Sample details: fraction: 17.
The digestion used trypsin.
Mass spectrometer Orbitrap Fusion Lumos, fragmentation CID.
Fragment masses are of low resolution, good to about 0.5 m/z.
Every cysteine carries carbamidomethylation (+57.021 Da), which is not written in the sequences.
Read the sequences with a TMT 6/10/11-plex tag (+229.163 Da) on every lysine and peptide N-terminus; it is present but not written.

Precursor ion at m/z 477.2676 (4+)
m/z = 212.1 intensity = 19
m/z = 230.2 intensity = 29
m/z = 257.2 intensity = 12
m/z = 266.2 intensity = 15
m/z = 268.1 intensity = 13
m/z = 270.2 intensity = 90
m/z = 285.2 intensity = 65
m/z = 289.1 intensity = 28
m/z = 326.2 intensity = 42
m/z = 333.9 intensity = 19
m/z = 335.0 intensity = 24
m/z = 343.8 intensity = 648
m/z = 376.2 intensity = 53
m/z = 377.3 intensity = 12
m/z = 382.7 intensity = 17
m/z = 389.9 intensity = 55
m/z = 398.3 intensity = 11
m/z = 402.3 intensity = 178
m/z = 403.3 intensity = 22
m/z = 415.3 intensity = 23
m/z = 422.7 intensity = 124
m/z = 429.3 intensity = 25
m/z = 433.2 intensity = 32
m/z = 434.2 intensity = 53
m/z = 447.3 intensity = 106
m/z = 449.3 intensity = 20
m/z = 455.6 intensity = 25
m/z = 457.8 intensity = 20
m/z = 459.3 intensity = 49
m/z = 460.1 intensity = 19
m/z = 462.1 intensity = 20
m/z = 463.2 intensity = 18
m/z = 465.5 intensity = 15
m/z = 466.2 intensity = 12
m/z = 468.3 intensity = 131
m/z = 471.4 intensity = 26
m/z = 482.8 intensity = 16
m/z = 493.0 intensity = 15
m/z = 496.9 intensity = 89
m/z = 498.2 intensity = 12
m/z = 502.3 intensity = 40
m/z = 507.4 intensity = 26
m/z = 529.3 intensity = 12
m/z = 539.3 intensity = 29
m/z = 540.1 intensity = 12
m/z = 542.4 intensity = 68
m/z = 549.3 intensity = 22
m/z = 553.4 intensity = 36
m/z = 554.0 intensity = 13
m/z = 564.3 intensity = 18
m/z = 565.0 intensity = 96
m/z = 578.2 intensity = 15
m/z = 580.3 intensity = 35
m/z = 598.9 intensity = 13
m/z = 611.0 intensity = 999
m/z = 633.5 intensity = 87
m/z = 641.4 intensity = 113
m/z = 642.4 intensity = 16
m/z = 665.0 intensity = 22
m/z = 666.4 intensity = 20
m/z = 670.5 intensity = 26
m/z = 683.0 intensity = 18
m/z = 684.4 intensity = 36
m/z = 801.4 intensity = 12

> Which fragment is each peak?
289.1 y2 | 402.3 y3 | 539.3 y4 | 270.2 y4++ | 343.8 y5++ | 457.8 y7++ | 507.4 y8++ | 565.0 y9++ | 633.5 y10++ | 422.7 y10+++ | 429.3 b2 | 542.4 b3 | 641.4 b4 | 447.3 b6++ | 496.9 b7++ | 553.4 b8++ | 611.0 b9++ | 684.4 b10++ | 403.3 y3 M+1 | 540.1 y4 M+1 | 642.4 b4 M+1

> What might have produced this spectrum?
QALVHDVLDFHLNR, almost certain

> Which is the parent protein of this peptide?
Sec1 family domain-containing protein 1 (SCFD1, Q8WVM8), residues 278 to 291.

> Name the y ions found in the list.
y2, y3, y4, y5, y7, y8, y9 and y10.

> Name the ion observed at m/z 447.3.
The m/z 447.3 peak is b6++, meaning the first 6 residues (QALVHD), charge 2+.